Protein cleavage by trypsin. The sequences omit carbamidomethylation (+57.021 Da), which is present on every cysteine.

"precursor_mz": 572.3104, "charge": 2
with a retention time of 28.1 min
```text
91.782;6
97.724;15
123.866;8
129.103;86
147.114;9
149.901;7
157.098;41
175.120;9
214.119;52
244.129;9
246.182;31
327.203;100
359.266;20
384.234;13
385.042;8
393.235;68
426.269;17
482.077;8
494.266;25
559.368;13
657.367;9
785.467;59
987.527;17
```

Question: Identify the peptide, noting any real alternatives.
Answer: GVSDPEQKRK
Match confidence: 99%

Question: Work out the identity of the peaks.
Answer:
- 147.11: y1 +K
- 559.37: y4 +QKR
- 785.47: y6 +PE
- 393.24: y6²⁺
- 987.53: y8 +SD
- 494.27: y8²⁺
- 157.10: b2 +GV
- 244.13: b3 +S
- 384.23: y6-H2O²⁺
- 129.10: a2

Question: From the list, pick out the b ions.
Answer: b2 and b3.

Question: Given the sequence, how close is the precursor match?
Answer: theoretical_mz=572.3095; error=+1.6 ppm.